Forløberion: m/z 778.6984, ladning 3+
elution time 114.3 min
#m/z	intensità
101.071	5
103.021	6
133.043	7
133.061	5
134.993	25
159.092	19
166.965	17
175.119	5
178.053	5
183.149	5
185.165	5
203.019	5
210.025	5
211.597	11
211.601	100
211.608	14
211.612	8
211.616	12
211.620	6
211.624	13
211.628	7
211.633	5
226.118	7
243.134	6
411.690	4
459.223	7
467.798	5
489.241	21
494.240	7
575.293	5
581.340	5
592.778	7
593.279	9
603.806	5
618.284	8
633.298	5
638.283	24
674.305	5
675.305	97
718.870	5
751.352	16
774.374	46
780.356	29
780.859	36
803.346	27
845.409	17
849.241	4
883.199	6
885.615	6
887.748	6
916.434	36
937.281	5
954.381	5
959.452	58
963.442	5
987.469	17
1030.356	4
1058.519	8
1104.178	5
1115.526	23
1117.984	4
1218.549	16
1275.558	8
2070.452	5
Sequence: RMAWEEIAQC[Carbamidomethyl]VNAVGEGEQR as its M+1 isotope - fairly confident
Mods: carbamidomethylation on C10 | Protein: Myb/SANT-like DNA-binding domain-containing protein 4 (MSANTD4, Q8NCY6) | Protein positions: 45-64 | Observed mass: 2333.073 Da (M+1 peak) | Order taken from the database: R1-E5, G17-Q19
Assignments:
101.071 imm(Q)
133.043 imm(C(cam))
159.092 imm(W)
175.119 y1
243.134 int(EI)
489.241 y4
494.240 b8(2+)
618.284 y5
638.283 b10(2+)
674.305 b5
675.305 y6
774.374 y7
780.356 b13(2+)
780.859 b13(2+)+i
803.346 b6
845.409 y8
916.434 b7
959.452 y9
987.469 b8
1058.519 y10
1115.526 b9
1218.549 y11
1275.558 b10

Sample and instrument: Organism: Homo sapiens. Sample conditions: strain: U2OS; material: cells; extract: SUMO-modified peptides enriched; method: Q Exactive HF, unfractionated; fraction: unfractionated. Enzyme: trypsin. Acquired with HCD fragmentation.